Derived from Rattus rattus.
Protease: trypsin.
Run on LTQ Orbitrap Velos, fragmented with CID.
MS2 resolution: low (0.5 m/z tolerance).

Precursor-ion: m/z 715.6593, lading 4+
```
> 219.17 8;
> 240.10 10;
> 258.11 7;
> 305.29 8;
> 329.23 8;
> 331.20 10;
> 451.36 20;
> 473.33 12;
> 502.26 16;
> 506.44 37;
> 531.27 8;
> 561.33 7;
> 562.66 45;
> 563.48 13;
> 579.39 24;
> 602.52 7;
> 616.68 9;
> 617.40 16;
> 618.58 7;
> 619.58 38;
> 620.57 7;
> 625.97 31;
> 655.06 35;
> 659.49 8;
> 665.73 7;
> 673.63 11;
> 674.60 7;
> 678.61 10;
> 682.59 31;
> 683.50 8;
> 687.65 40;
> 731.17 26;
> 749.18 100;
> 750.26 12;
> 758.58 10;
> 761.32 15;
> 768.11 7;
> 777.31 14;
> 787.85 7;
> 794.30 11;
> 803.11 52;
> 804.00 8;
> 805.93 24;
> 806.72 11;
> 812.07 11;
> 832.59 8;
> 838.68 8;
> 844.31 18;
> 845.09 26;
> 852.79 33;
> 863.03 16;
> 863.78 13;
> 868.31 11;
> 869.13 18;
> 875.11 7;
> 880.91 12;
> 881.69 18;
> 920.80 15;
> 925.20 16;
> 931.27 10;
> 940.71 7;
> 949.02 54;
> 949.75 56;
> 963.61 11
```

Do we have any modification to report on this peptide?
Yes, it bears acetylation on the N-terminus, an iTRAQ 8-plex tag on K7, an iTRAQ 8-plex tag on K17 and an iTRAQ 8-plex tag on K19.

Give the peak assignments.
ion	m/z
y1	451.36
y2	579.39
y3 2+	506.44
y5 2+	619.58
y6 2+	655.06
y8 2+	749.18
y9 2+	805.93
y10 2+	863.03
y11 2+	920.80
y12 2+	949.02
y13 3+	777.31
b3	258.11
b4	329.23
b6	531.27
b7	963.61
b10 2+	625.97
b11 2+	682.59
b14 2+	812.07
b16 2+	925.20
b17 3+	761.32
y2-H2O	561.33
b3-H2O	240.10
b14-H2O 2+	803.11
b15 2+ or y16 3+	868.31

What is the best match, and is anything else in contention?
- [Acetyl]-ASGADSK[iTRAQ8plex]GDDLSTAILK[iTRAQ8plex]QK[iTRAQ8plex] [very strong, 99%]

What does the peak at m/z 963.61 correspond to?
The ion b7 gives the peak at m/z 963.61; it corresponds to the first 7 residues (ASGADSK), charge 1+.

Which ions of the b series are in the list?
b3, b4, b6, b7, b10, b11, b14, b16 and b17.

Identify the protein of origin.
Transitional endoplasmic reticulum ATPase (Vcp, P46462, Rattus norvegicus), residues 2 to 20.

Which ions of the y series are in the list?
y1, y2, y3, y5, y6, y8, y9, y10, y11, y12 and y13.